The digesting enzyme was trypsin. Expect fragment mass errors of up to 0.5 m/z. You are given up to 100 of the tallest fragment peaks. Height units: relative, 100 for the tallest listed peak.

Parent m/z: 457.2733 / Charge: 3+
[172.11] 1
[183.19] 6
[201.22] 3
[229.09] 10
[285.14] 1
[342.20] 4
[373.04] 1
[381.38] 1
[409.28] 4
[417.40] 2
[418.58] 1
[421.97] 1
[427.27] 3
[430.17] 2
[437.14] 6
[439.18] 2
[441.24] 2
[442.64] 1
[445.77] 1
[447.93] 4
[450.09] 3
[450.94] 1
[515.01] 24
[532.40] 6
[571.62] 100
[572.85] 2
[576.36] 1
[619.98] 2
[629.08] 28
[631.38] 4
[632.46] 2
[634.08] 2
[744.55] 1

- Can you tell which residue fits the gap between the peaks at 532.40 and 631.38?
  A gap of 98.98 fits valine (V), residue mass 99.07.

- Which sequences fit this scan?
  LDLIGNLVDAAKK
Conf.: 99%

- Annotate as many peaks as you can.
  201.22 (a(2)), 229.09 (b(2)), 342.20 (b(3)), 427.27 (a(4)), 515.01 (y(10)^2+), 532.40 (y(5)), 571.62 (y(11)^2+), 619.98 (y(12)-H2O^2+), 629.08 (y(12)^2+), 631.38 (y(6)), 632.46 (y(6) iso1)

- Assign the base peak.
  The peak at m/z 571.62 comes from y(11)^2+, that is, the last 11 residues (LIGNLVDAAKK), charge 2+.

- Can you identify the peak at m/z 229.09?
  The ion observed at m/z 229.09 is b(2). It represents the first 2 residues (LD), charge 1+.

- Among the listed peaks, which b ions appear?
  b2 and b3.

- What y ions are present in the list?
  y5, y6, y10, y11 and y12.